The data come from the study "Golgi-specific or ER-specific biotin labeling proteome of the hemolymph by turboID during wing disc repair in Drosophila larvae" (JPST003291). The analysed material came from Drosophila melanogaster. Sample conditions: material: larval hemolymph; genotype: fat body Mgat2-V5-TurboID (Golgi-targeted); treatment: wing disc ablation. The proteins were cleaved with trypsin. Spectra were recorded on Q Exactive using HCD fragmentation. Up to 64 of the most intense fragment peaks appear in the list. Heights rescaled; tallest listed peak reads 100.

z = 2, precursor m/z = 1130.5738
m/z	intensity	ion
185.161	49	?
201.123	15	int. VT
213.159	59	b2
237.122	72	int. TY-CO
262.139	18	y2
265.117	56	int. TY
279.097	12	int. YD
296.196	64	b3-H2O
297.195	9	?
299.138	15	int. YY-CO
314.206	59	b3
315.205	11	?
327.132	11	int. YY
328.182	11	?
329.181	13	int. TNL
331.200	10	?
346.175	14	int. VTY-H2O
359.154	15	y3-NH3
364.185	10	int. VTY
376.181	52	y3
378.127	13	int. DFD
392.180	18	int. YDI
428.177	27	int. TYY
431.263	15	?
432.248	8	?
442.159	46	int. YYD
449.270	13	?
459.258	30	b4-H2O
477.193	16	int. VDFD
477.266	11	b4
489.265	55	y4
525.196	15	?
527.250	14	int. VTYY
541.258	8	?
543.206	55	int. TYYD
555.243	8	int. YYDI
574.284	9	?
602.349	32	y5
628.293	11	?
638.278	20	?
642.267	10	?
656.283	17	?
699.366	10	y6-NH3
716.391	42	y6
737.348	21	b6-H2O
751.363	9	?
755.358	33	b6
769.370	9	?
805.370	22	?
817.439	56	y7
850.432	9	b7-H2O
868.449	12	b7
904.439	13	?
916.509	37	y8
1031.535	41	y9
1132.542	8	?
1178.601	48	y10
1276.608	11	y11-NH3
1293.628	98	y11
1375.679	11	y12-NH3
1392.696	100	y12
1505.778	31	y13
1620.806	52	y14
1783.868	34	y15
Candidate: LVTYYDIVDFDVTNLLNDK
Confidence: 0.99
Modified residues: none
Theoretical neutral mass: 2259.1311 Da
Precursor mass error: +0.9 ppm
Share of listed intensity explained: 84%
Bonds covered: 16 of 18
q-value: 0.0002
Source protein: Larval serum protein 1 gamma chain (Lsp1gamma, P11997)
Residues: 520-538